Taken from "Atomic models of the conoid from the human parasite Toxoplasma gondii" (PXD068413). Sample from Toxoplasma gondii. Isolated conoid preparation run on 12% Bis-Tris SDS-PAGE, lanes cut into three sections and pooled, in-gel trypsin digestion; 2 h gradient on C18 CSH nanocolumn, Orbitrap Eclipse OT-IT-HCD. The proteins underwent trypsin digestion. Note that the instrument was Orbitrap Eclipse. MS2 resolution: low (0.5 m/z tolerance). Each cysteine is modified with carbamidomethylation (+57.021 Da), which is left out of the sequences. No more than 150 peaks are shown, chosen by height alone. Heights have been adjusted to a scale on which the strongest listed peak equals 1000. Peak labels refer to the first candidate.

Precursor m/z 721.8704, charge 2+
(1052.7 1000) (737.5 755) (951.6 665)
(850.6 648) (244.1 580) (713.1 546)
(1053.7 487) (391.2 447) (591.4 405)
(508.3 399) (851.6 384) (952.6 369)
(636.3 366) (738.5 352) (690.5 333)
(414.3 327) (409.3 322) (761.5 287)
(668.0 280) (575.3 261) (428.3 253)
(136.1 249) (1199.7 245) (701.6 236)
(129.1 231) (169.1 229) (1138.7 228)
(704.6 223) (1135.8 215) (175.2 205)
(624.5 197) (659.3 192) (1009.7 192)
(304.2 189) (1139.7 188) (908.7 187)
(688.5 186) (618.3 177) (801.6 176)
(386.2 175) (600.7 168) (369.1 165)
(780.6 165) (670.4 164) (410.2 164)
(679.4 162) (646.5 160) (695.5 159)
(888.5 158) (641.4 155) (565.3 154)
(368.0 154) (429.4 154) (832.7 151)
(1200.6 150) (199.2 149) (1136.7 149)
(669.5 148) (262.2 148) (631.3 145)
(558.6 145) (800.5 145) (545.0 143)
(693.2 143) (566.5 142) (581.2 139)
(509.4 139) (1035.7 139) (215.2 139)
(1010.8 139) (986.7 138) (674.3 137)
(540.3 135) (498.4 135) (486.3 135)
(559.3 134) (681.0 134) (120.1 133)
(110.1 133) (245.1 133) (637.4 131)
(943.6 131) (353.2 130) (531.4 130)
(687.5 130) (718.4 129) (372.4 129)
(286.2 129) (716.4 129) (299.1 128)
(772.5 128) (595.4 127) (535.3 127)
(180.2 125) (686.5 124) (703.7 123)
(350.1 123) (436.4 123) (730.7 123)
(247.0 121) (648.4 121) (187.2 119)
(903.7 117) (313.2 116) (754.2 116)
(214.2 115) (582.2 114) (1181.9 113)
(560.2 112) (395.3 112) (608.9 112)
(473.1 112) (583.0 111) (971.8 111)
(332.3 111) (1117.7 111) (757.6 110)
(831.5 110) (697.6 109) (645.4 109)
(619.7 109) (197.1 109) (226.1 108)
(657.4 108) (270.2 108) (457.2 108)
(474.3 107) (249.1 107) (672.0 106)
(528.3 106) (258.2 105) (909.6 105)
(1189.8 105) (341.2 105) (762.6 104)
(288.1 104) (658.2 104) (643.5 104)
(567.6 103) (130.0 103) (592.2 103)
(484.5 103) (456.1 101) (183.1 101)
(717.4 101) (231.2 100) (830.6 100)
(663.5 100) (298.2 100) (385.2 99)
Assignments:
  120.1 imm F
  175.2 y1+
  226.1 b3-H2O+
  244.1 b3+
  262.2 y2+
  391.2 b4+
  409.3 y3+
  508.3 y4+
  509.4 y4+ isotope
  575.3 b6-H2O+
  636.3 y5+
  637.4 y5+ isotope
  713.1 parent-H2O++
  737.5 y6+
  738.5 y6+ isotope
  850.6 y7+
  851.6 y7+ isotope
  951.6 y8+
  952.6 y8+ isotope
  1052.7 y9+
  1053.7 y9+ isotope
  1199.7 y10+
  1200.6 y10+ isotope
Sequence: SGVM[Oxidation]TTLTQVFSR, probability 99%
PTMs: oxidation on M4 | Calculated monoisotopic mass: 1441.7235 Da | Precursor error: +1.9 ppm | Taxon: Toxoplasma gondii | Precursor neutral mass: 1441.726 Da | Residues the ladder does not order: S1-V3